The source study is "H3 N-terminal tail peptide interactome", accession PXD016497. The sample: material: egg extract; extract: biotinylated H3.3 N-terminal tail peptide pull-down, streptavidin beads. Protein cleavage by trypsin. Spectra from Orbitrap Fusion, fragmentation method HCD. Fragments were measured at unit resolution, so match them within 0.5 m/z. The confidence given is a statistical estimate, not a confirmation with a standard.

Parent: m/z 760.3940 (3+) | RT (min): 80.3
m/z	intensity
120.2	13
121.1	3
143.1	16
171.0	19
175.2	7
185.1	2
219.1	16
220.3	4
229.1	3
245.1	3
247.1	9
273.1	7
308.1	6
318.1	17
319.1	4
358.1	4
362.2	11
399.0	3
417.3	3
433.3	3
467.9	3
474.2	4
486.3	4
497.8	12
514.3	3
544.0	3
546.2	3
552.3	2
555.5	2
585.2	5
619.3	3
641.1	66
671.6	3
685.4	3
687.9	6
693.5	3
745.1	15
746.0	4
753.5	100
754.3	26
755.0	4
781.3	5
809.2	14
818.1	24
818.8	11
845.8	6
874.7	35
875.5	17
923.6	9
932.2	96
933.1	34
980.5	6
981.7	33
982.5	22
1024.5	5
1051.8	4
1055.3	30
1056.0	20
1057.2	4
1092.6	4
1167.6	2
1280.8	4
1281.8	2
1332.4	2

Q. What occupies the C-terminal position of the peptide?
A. R = arginine.

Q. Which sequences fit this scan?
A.
- AVFVDLEPSVIDEVRNGTYR (prob. 99%)

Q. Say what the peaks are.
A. 175.2 -> y1; 433.3 -> y7++; 497.8 -> y8++; 753.5 -> y13++; 818.1 -> y14++; 874.7 -> y15++; 932.2 -> y16++; 981.7 -> y17++; 1055.3 -> y18++; 171.0 -> b2; 318.1 -> b3; 417.3 -> b4; 809.2 -> y14-H2O++; 514.3 -> b5-H2O; 143.1 -> a2; 754.3 -> precursor-H2O+++; 120.2 -> imm. F